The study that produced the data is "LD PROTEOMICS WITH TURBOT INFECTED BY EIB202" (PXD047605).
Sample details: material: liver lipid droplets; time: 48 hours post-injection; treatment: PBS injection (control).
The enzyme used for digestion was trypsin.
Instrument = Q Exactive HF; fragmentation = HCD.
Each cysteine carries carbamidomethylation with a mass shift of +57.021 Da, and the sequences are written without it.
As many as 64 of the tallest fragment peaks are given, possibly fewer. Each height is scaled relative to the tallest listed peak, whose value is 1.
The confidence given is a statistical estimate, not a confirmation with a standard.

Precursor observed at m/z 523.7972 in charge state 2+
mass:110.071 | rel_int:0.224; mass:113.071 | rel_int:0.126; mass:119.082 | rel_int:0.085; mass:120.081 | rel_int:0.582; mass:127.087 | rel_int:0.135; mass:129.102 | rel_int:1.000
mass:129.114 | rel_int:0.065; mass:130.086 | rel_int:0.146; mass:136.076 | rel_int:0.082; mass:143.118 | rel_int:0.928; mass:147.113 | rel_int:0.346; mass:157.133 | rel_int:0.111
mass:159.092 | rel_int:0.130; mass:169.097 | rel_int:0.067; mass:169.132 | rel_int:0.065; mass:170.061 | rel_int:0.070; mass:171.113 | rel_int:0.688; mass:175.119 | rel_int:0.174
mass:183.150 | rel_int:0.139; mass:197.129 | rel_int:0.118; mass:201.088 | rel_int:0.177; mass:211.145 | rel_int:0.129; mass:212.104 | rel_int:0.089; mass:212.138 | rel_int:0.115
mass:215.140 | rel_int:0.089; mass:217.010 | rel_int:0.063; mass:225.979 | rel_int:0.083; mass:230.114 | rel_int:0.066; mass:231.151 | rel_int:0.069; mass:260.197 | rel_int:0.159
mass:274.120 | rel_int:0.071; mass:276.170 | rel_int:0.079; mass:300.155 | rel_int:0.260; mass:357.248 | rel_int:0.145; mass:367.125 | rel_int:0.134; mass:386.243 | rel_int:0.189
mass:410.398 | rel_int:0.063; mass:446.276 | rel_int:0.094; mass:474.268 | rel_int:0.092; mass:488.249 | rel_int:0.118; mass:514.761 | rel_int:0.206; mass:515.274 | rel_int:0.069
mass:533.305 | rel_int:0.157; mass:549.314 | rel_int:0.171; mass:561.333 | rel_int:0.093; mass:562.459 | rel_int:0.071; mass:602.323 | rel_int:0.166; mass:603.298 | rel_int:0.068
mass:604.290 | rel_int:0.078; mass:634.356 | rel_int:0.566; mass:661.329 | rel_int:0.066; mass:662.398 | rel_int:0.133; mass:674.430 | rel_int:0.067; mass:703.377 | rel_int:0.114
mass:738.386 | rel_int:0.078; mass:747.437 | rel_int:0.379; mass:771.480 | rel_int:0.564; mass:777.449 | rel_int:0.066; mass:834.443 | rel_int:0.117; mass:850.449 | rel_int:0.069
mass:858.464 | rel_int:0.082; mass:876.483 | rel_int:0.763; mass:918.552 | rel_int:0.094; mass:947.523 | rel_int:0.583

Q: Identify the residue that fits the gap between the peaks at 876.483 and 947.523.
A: Delta = 71.040; match: alanine (A) (residue mass 71.037).

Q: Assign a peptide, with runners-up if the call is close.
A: VAEITSWLK, 99%

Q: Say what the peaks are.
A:
147.113 → y1
260.197 → y2
446.276 → y3
533.305 → y4
634.356 → y5
747.437 → y6
876.483 → y7
947.523 → y8
474.268 → y8^2
171.113 → b2
300.155 → b3
129.102 → y1-18
130.086 → y1-17
858.464 → y7-18
143.118 → a2
197.129 → internal-IT-18
201.088 → internal-AE
215.140 → internal-IT
274.120 → internal-SW
488.249 → internal-ITSW
159.092 → imm(W)